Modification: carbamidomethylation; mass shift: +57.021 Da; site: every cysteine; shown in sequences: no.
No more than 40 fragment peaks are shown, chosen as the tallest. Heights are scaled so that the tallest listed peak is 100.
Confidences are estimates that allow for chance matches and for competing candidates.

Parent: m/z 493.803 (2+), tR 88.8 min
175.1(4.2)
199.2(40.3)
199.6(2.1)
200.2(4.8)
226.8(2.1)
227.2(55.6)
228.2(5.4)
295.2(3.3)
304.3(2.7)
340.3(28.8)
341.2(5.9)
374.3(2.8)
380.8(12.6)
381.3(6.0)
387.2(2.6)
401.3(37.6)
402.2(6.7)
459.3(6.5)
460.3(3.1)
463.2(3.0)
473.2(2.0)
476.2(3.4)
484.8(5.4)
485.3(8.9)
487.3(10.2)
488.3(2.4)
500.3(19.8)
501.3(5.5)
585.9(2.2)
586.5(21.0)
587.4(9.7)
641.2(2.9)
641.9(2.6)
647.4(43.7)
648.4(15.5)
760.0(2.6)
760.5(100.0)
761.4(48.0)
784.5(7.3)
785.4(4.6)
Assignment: LILFVPER
Reliability: 99%
Other possibilities: none close
Molecular formula: C48H79N11O11; Matched intensity: 86%; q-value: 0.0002; Protein match: Importin N-terminal domain-containing protein (AB1Y20_005401, A0AB34J412); Stretches of unproven order: none
Fragment assignments: 175.1 = y1 | 304.3 = y2 | 401.3 = y3 | 500.3 = y4 | 647.4 = y5 | 760.5 = y6 | 380.8 = y6++ | 227.2 = b2 | 340.3 = b3 | 487.3 = b4 | 586.5 = b5 | 199.2 = a2 | 784.5 = a7 | 484.8 = precursor-H2O++ | 402.2 = y3 isotope | 488.3 = b4 isotope | 501.3 = y4 isotope | 587.4 = b5 isotope | 648.4 = y5 isotope | 761.4 = y6 isotope

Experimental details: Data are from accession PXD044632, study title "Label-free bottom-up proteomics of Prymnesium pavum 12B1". The sample comes from Prymnesium parvum. Conditions of this sample: strain: 12B1; material: lyophilized cell pellet; extract: tryptic peptides (urea/SDS lysate). Proteins were digested with trypsin. Acquired on Orbitrap Fusion with CID. Fragments were measured at unit resolution, so match them within 0.5 m/z.